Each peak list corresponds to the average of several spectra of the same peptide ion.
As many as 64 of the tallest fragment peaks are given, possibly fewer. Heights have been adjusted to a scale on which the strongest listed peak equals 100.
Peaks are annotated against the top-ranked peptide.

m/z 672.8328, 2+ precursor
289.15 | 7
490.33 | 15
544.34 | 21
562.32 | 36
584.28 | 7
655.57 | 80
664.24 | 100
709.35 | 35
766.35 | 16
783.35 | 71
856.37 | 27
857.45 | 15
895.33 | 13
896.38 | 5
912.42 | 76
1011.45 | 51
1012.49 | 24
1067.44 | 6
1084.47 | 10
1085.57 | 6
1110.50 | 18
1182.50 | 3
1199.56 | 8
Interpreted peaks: 783.35 = y6+, 912.42 = y7+, 1011.45 = y8+, 1110.50 = y9+, 562.32 = b5+, 709.35 = b6+, 856.37 = b7+, 1084.47 = b9+, 766.35 = y6-NH3+, 895.33 = y7-NH3+, 544.34 = b5-H2O+, 1067.44 = b9-NH3+, 664.24 = precursor-H2O++, 857.45 = b7+ iso1, 896.38 = y7-NH3+ iso1, 1012.49 = y8+ iso1, 1085.57 = b9+ iso1
Candidate: SFVVEFFNNNK
Posterior probability: 99%
Chemical formula: C63H89N15O18
Bonds covered: 7 of 10
Residues whose order the peaks leave open: S1-F2, N10-K11

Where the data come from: organism=Plasmodium falciparum. Fragmentation | CID. Fragment masses are of low resolution, good to about 0.5 m/z.